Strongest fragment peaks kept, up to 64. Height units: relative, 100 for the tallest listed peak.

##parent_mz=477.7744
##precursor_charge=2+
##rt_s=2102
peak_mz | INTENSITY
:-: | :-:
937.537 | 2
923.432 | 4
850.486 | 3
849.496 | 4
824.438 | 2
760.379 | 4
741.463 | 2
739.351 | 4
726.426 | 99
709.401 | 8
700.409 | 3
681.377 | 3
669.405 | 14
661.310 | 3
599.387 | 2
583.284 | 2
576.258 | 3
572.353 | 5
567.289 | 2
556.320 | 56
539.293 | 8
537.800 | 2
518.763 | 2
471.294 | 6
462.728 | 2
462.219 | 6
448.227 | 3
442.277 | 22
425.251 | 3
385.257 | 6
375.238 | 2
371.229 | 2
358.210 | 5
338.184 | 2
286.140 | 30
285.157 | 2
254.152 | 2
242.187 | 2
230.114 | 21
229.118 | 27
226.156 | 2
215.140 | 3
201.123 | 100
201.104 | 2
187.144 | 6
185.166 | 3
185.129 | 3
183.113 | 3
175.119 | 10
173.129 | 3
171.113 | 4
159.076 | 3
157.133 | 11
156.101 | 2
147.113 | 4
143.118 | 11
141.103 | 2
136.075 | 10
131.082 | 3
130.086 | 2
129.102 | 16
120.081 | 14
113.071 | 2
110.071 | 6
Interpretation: DLGLNGPLR - 99%
Modifications: none | Molecular formula: C41H71N13O13 | Monoisotopic mass: 953.5294 Da | Error: +5.0 ppm | Cleavages seen: 6 of 8 | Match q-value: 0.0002 | Stretches of unproven order: D1-L2, P7-L8
Peaks accounted for: 143.118 internal LG-CO, 171.113 internal LG, 175.119 y1, 201.123 a2, 229.118 b2, 285.157 internal GLN, 286.140 b3, 385.257 y3, 425.251 y4-NH3, 442.277 y4, 539.293 y5-NH3, 556.320 y5, 669.405 y6, 709.401 y7-NH3, 726.426 y7

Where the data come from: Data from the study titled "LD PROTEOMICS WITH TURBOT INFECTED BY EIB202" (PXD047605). The sample was taken from Scophthalmus maximus. Conditions of this sample: material: liver lipid droplets; time: 48 hours post-injection; treatment: PBS injection (control). Digestion was done with trypsin. Measured on Q Exactive HF (HCD).